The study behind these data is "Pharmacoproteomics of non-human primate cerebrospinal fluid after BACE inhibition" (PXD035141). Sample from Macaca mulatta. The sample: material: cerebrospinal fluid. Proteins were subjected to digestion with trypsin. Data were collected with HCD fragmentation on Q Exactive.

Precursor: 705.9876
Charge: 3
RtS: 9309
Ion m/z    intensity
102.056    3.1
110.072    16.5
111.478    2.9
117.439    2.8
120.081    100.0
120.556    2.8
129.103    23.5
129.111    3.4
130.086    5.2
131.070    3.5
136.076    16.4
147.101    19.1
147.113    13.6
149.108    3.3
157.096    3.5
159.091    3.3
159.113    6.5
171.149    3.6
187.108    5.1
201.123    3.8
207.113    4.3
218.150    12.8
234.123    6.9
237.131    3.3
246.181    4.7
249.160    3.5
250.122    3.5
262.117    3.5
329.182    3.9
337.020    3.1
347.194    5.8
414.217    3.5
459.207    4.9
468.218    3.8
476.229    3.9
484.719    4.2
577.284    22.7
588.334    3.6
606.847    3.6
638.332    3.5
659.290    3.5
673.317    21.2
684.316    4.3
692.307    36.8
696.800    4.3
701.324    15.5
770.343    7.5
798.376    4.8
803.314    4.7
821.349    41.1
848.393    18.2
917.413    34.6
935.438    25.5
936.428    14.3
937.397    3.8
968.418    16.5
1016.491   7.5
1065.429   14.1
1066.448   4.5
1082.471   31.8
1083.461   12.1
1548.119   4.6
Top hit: LYHSEAFSVNFEDTEEAK (0.99)
Mods: none
Formula: C94H134N22O34
Error: -1.1 ppm
Measured neutral mass: 2114.941 Da
Order taken from the database: L1-H3, S4-A6
Marked peaks: 102.056 (Imm-E); 110.072 (Imm-H); 120.081 (Imm-F); 129.103 (y1-H2O); 130.086 (y1-NH3); 136.076 (Imm-Y); 147.113 (y1); 159.113 (internal-SV-CO); 187.108 (internal-SV); 201.123 (y2-NH3); 218.150 (y2); 234.123 (internal-NF-CO); 249.160 (a2); 262.117 (internal-NF); 329.182 (y3-H2O); 347.194 (y3); 414.217 (b3); 459.207 (y4-NH3); 468.218 (b8++); 476.229 (y4); 484.719 (y8++); 577.284 (y5); 692.307 (y6); 701.324 (b6); 770.343 (b13++); 821.349 (y7); 848.393 (b7); 917.413 (b8-H2O); 935.438 (b8); 968.418 (y8); 1016.491 (b9-H2O); 1065.429 (y9-NH3); 1082.471 (y9)